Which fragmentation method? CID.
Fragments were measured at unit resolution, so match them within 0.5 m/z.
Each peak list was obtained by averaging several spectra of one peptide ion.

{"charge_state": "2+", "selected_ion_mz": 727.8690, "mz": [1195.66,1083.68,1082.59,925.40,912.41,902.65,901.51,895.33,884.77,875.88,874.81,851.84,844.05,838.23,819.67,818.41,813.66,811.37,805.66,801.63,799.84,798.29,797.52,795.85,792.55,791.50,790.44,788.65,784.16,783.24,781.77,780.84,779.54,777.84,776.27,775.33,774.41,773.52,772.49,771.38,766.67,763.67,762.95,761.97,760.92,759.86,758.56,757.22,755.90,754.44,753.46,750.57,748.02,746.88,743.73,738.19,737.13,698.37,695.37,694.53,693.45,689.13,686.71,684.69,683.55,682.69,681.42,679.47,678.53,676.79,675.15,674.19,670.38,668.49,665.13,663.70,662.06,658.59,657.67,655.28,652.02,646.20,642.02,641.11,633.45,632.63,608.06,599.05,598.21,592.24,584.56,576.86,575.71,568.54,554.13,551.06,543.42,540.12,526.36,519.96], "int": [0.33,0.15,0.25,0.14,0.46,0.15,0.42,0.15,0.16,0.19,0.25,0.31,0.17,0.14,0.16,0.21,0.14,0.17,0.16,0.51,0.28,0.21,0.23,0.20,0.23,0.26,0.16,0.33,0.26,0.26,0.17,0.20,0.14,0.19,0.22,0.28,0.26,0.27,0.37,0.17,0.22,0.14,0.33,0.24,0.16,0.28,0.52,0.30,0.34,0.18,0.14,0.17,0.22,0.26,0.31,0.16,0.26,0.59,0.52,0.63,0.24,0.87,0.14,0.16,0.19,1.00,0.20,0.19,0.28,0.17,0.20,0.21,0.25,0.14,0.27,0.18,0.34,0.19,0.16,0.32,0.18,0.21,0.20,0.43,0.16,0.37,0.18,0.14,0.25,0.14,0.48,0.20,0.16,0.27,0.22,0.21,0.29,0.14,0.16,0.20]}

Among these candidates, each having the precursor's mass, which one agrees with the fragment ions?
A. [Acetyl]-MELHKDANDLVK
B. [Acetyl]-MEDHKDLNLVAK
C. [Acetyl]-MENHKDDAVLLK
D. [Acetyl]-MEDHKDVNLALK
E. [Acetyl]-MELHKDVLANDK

[Acetyl]-MENHKDDAVLLK, listed as C.

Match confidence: almost certain
Assignments: 543.42 y5, 658.59 y6, 901.51 y8, 554.13 b4, 797.52 b6, 912.41 b7, 1082.59 b9, 1195.66 b10, 895.33 b7-17, 902.65 y8 iso1, 1083.68 b9 iso1